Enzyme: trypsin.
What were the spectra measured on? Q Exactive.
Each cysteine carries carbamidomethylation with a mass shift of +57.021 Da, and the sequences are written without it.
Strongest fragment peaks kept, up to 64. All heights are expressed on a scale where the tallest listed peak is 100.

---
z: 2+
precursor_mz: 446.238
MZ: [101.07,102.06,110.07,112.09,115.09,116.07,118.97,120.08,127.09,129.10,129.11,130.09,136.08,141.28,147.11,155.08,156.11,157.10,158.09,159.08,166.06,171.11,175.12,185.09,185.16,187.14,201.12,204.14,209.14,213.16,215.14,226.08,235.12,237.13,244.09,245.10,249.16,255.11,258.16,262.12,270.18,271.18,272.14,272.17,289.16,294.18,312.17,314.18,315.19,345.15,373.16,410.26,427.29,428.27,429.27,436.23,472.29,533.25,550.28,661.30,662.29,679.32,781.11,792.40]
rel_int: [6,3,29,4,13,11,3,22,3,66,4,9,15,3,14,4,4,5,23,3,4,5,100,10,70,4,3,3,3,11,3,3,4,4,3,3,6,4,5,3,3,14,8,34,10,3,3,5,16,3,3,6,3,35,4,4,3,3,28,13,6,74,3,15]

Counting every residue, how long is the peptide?
Residue count: 7.

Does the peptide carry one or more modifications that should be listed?
None.

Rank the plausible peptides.
VIENFNR
Reliability: 99%
Also possible: nothing close

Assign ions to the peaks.
* 175.12 = y1
* 679.32 = y5
* 185.16 = a2
* 550.28 = y4
* 158.09 = y1-17
* 120.08 = immonium F
* 792.40 = y6
* 661.30 = y5-18
* 213.16 = b2
* 289.16 = y2
* 272.14 = y2-17
* 662.29 = y5-17
* 436.23 = y3
* 112.09 = immonium R-17
* 129.11 = immonium R
* 262.12 = internal-NF
* 533.25 = y4-17
* 226.08 = internal-EN-18
* 102.06 = immonium E
* 244.09 = internal-EN

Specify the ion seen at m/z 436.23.
The ion at m/z 436.23 is y3, corresponding to the last 3 residues (FNR), charge 1+.

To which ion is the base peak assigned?
Ion: y1. m/z: 175.12. Corresponds to the last residue (R), charge 1+.

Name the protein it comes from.
Acyl-CoA dehydrogenase (acd-2, Q1K6J3), residues 481 to 487.